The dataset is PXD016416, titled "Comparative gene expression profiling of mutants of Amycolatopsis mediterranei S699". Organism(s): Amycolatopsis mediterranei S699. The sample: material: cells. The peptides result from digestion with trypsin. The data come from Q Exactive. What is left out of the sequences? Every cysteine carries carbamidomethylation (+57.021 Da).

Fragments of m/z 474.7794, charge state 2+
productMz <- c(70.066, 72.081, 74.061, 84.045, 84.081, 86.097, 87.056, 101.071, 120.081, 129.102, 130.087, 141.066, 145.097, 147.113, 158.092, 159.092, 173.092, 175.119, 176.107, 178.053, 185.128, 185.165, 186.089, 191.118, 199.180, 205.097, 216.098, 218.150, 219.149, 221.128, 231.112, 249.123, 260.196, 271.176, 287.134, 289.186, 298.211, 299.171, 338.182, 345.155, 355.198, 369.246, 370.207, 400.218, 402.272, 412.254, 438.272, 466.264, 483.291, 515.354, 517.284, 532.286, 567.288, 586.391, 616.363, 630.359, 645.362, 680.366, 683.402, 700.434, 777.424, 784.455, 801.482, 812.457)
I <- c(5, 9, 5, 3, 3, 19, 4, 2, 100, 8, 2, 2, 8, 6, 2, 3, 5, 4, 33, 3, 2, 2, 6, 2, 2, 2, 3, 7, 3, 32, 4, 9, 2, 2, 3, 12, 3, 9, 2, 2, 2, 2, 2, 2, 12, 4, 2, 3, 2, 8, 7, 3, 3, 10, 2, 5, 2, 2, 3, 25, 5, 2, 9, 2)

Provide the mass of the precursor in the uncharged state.
947.544 Da, where the mass equals 2 times (m/z − 1.00728).

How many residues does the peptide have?
Peptide length = 9 residues.

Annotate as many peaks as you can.
- 147.113: y(1)
- 218.150: y(2)
- 289.186: y(3)
- 402.272: y(4)
- 515.354: y(5)
- 586.391: y(6)
- 700.434: y(7)
- 801.482: y(8)
- 249.123: b(2)
- 129.102: y(1)-H2O
- 130.087: y(1)-NH3
- 271.176: y(3)-H2O
- 683.402: y(7)-NH3
- 784.455: y(8)-NH3
- 231.112: b(2)-H2O
- 345.155: b(3)-H2O
- 221.128: a(2)
- 466.264: p-NH3++
- 158.092: int NA-CO
- 185.128: int AL
- 186.089: int NA
- 216.098: int TN
- 287.134: int TNA
- 298.211: int ALL
- 299.171: int NAL
- 400.218: int TNAL
- 412.254: int NALL
- 74.061: immonium T
- 84.081: immonium K-NH3
- 86.097: immonium L/I
- 87.056: immonium N
- 120.081: immonium F

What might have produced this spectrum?
FTNALLAAK
Confidence in the match: almost certain

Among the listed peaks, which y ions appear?
y1, y2, y3, y4, y5, y6, y7 and y8.

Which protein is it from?
Ribonuclease J (rnj, A0A9R0UBD9), residues 92 to 100.